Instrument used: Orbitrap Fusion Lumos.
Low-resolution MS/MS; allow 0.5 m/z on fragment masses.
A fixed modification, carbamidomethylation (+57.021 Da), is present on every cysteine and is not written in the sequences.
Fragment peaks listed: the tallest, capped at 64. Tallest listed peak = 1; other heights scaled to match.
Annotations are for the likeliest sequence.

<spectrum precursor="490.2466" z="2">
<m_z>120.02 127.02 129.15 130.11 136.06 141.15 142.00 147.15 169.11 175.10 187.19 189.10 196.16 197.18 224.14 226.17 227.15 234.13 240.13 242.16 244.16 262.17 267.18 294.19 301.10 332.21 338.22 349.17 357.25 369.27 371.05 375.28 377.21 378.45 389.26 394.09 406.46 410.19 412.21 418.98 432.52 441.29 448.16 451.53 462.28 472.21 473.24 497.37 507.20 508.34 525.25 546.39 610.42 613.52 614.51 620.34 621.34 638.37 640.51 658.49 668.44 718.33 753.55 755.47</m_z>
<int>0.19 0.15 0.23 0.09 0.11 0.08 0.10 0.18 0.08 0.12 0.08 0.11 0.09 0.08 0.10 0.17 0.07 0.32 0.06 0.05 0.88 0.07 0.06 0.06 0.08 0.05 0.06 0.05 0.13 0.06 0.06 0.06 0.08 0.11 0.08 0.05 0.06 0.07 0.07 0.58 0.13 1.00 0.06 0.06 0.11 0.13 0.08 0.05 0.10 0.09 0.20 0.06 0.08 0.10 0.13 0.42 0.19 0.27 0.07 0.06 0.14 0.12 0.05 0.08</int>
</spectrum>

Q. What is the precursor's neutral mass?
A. M = (m/z − 1.00728) × 2 = 978.479 Da.

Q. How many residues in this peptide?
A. Number of residues: 8.

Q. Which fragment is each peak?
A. y1 (147.15), y2 (244.16), y3 (357.25), b3 (371.05), y1-H2O (129.15), y2-H2O (226.17), y7-H3PO4 (753.55), b2-H2O (240.13), b5-H3PO4 (525.25), b6-H3PO4 (638.37), b6-H2O (718.33), precursor-H3PO4^2 (441.29)

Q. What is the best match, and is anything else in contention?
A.
* QELT(+79.97)ALPK (confidence 0.98)

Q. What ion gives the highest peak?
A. That peak, m/z 441.29, is precursor-H3PO4^2: the whole peptide after loss of phosphoric acid.

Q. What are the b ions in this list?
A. b3.

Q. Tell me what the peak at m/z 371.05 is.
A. The ion at m/z 371.05 is b3, corresponding to the first 3 residues (QEL), charge 1+.

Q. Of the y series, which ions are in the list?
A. y1, y2 and y3.